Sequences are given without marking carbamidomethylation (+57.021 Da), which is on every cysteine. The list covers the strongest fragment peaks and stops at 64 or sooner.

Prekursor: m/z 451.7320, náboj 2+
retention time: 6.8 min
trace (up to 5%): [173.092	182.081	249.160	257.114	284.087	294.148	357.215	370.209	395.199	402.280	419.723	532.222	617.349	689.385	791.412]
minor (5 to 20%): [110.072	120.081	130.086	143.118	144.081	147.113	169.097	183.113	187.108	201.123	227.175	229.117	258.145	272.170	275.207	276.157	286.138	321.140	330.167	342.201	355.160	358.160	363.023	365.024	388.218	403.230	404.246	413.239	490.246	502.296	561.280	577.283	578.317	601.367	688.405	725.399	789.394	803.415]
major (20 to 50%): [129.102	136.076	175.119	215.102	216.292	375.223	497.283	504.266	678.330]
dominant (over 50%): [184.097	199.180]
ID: EGDVVK(+100.02)R - very likely
Elemental formula: C37H63N11O15; Share of listed intensity explained: 7%; Backbone bonds with an ion: 4 of 6; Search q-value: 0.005; From protein: ATP synthase F(1) complex subunit alpha, mitochondrial (Atp5f1a, Q03265); Protein's organism: Mus musculus; Neutral mass: 901.449 Da; Stretches of unproven order: E1-D3
Peaks accounted for:
175.119	y1
284.087	b3-H2O
403.230	y2
502.296	y3
601.367	y4

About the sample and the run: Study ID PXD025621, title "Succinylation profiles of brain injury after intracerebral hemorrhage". The sample comes from Mus musculus. Sample conditions: strain: C57BL/6; material: brain tissue; treatment: sham (saline injection); time: 3 days after surgery; extract: succinyllysine-enriched peptides. The protease here was trypsin. Recorded with HCD fragmentation (instrument: Q Exactive HF).